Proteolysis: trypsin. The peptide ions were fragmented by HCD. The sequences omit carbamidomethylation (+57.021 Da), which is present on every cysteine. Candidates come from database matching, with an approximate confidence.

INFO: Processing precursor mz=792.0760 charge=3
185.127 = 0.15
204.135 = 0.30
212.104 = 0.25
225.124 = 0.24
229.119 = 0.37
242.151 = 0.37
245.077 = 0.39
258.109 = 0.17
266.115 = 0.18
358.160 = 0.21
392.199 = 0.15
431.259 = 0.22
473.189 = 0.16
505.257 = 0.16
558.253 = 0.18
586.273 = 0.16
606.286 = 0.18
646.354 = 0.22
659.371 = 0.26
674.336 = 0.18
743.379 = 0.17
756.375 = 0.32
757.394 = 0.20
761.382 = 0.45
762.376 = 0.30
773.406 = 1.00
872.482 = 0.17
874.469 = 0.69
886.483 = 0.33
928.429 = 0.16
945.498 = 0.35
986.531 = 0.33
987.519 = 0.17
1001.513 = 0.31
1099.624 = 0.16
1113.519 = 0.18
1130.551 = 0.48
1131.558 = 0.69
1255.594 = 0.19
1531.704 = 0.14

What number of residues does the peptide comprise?
22 residues.

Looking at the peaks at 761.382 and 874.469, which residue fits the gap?
With a residue mass of 113.084, leucine or isoleucine (L/I) matches the gap of 113.087.

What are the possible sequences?
NPAPFFVLDEIDAALDNTNIGK [strong, 90%]

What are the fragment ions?
185.127 is internal AL, 204.135 is y2, 212.104 is b2, 229.119 is internal LD, 245.077 is internal DE, 258.109 is internal DAA, 266.115 is b3-NH3, 358.160 is internal LDE, 392.199 is internal PFF, 431.259 is y4, 473.189 is internal DEID, 646.354 is y6, 674.336 is b6, 743.379 is y7-H2O, 756.375 is b7-NH3, 761.382 is y7, 773.406 is b7, 874.469 is y8, 886.483 is b8, 945.498 is y9, 1001.513 is b9, 1113.519 is b10-NH3, 1130.551 is b10, 1131.558 is y11

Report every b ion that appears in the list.
b2, b6, b7, b8, b9 and b10.